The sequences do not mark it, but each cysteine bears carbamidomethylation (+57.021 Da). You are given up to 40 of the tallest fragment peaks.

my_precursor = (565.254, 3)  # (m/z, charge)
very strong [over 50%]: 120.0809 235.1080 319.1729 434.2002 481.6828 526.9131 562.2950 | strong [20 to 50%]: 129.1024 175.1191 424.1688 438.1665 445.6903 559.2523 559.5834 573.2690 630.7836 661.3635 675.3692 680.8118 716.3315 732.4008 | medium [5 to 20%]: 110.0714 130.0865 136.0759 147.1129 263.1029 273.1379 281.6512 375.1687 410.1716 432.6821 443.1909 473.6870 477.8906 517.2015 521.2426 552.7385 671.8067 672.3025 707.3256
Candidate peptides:
1. DFANVYVDAVKDSGR with a calcium ion in place of two protons (+37.947 Da) (unlocalised) [90%]
Protein match: Apolipoprotein A-I (Apoa1, Q00623)
Location: 36-50
Species: Mus musculus
Observed mass: 1692.740 Da
Marked peaks: immonium F (120.0809) | immonium Y (136.0759) | y1 (175.1191) | a2 (235.1080) | b2 (263.1029) | y5-17(2+) (273.1379) | y5(2+) (281.6512) | y3 (319.1729) | y4 (434.2002) | y8(2+) (443.1909) | y13(3+) (477.8906) | y14(3+) (526.9131) | p-18(3+) (559.2523) | p-17(3+) (559.5834) | y5 (562.2950) | b11(2+) (630.7836) | y6 (661.3635) | y12-18(2+) (671.8067) | y12-17(2+) (672.3025) | y12(2+) (680.8118) | y13-18(2+) (707.3256) | y13(2+) (716.3315) | y7 (732.4008)

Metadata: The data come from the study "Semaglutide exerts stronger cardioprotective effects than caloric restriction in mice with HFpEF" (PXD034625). Sampled organism(s): Mus musculus. Experimental condition: material: blood plasma. Proteolysis: trypsin. Fragmentation mode: HCD.